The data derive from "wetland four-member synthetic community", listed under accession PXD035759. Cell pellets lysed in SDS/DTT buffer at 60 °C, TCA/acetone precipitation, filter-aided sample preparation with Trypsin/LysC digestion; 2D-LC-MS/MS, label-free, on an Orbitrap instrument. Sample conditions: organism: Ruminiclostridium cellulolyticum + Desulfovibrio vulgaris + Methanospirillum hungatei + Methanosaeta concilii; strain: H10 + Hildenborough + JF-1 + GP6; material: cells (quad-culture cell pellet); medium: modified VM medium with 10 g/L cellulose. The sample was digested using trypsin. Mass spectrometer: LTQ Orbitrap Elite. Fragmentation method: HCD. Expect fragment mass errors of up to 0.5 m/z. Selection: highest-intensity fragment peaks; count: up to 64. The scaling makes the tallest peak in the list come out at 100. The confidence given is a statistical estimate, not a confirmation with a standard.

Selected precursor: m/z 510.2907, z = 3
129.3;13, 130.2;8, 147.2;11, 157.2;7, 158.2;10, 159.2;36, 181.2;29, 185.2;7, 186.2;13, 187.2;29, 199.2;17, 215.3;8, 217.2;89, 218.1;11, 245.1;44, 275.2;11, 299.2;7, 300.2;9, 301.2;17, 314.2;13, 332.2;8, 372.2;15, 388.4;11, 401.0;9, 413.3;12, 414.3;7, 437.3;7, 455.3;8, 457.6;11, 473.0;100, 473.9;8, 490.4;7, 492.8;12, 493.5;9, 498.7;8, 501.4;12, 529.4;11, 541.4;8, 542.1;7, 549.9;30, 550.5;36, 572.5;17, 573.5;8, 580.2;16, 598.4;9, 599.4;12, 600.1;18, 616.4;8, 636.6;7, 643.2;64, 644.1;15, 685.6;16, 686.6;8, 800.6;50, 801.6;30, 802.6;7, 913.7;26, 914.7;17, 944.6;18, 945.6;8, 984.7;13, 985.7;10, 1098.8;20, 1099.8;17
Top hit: DESVNAIDLALLKK
Confidence: very high
Other contenders: none in contention
PTMs: none; Calculated monoisotopic mass: 1527.8508 Da; Precursor mass error: -0.4 ppm; Share of listed intensity explained: 52%; Bonds covered: 12 of 13; Organism: Ruminiclostridium cellulolyticum; Neutral mass: 1527.850 Da; Residues the ladder does not order: D1-E2
Peak assignments: 217.2 -> a2, 643.2 -> y12^2, 800.6 -> y7, 245.1 -> b2, 549.9 -> y10^2, 801.6 -> y7 13C, 913.7 -> y8, 1098.8 -> y10, 914.7 -> y8 13C, 572.5 -> y5, 1099.8 -> y10 13C, 685.6 -> y6, 314.2 -> b3-18, 984.7 -> y9, 413.3 -> b4-18, 501.4 -> y4, 599.4 -> y11^2 or b6-17, 492.8 -> y9^2, 147.2 -> y1, 388.4 -> y3, 275.2 -> y2, 457.6 -> y8^2, 985.7 -> y9 13C, 401.0 -> y7^2, 598.4 -> b6-18, 686.6 -> y6 13C, 573.5 -> y5 13C, 616.4 -> b6, 332.2 -> b3